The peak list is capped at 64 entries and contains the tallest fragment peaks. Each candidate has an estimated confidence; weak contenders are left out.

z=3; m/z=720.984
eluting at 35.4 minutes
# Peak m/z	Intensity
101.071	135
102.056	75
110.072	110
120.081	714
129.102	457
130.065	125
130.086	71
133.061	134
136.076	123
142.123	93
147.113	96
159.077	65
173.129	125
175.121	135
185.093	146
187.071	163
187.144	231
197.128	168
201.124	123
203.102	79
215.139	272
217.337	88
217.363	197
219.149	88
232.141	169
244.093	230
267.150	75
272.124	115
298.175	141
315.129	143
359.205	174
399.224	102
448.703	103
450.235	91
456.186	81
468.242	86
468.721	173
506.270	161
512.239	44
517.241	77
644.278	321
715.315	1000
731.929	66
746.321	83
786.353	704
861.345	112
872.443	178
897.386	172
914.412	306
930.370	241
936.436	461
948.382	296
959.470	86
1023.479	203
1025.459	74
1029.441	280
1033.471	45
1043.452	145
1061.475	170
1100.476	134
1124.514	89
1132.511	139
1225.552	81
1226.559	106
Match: FFGHGAEDSLADQAAN(-17.03)EWGR, 0.70
Assigned peaks:
| m/z | ion |
|---|---|
| 101.071 | imm(Q) |
| 102.056 | imm(E) |
| 110.072 | imm(H) |
| 120.081 | imm(F) |
| 159.077 | internal AD-CO |
| 173.129 | internal SL-CO |
| 175.121 | y1 |
| 187.071 | internal AD |
| 201.124 | internal SL |
| 232.141 | y2 |
| 244.093 | internal DQ |
| 267.150 | a2 |
| 315.129 | internal ADQ |
| 448.703 | y8-H2O 2+ |
| 644.278 | y5 |
| 715.315 | y6 |
| 746.321 | b7 |
| 786.353 | y7 |
| 861.345 | b8 |
| 897.386 | y8-NH3 |
| 914.412 | y8 |
| 930.370 | b9-H2O |
| 948.382 | b9 |
| 1029.441 | y9 |
| 1033.471 | a10 |
| 1043.452 | b10-H2O |
| 1061.475 | b10 |
| 1100.476 | y10 |
| 1132.511 | b11 |

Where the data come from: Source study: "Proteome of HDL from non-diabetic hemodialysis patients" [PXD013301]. Material from Homo sapiens was analysed. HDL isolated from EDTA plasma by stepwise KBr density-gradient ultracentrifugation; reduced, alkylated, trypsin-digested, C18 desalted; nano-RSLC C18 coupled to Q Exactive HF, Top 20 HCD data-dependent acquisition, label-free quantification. Cleavage enzyme: trypsin.